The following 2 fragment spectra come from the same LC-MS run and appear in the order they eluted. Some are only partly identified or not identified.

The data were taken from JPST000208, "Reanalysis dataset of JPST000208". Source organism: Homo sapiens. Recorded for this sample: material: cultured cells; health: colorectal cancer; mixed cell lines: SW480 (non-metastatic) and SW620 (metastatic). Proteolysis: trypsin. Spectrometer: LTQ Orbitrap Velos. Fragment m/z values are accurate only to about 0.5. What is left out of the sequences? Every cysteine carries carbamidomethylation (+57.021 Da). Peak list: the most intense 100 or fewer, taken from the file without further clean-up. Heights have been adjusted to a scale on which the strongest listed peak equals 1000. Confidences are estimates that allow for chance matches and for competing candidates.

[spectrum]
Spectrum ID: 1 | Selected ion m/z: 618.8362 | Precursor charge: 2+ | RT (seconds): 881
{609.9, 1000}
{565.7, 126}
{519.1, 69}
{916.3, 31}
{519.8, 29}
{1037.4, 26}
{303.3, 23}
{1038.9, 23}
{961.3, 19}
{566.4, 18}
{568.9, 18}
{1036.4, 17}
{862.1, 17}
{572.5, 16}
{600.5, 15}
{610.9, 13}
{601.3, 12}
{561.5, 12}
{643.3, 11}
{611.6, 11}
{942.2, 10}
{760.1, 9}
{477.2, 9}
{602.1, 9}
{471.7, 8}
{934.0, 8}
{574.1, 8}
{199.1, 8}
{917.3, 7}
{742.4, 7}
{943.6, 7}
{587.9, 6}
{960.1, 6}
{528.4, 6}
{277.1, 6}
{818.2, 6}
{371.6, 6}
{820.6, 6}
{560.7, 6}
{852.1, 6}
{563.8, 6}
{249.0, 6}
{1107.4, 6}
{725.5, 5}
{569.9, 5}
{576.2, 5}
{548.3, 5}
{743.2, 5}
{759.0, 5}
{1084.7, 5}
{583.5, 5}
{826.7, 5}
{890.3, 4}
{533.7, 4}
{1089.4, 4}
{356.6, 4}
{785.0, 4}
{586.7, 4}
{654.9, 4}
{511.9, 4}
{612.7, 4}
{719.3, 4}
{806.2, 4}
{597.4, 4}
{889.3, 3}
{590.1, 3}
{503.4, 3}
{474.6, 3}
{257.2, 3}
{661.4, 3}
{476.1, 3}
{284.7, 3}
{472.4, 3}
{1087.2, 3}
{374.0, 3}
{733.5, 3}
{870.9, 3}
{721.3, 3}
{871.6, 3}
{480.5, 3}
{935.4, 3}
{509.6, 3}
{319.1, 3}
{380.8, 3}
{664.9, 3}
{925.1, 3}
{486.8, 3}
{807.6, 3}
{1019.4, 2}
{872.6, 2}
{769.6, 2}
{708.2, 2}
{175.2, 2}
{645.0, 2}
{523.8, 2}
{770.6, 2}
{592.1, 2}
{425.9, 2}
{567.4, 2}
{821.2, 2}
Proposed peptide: not identified

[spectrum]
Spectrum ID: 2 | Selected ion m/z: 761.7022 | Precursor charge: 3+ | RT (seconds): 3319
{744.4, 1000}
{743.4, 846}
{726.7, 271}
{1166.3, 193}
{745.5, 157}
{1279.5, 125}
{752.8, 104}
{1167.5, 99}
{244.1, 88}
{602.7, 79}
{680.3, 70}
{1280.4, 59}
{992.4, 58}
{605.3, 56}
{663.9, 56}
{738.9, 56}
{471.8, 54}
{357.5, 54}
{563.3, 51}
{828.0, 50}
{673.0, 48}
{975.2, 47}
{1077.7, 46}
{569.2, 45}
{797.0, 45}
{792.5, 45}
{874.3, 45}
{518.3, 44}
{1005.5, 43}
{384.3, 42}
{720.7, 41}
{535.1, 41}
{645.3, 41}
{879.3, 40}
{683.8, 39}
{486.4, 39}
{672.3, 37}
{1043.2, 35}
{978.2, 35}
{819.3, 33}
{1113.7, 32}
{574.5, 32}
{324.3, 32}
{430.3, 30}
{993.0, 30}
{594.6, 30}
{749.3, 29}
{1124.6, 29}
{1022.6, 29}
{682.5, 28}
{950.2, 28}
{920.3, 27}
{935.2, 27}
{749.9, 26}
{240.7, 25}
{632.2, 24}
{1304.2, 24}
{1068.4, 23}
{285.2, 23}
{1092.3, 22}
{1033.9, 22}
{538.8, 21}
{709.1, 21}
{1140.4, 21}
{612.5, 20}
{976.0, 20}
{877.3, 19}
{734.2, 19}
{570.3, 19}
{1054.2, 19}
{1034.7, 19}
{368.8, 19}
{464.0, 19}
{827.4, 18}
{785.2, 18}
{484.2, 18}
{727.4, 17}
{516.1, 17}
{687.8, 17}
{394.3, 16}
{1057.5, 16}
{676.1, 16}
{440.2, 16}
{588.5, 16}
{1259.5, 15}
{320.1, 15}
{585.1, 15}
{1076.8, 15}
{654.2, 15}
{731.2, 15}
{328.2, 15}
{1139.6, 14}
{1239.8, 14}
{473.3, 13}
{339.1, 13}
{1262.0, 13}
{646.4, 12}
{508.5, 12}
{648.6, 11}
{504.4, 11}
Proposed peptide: not identified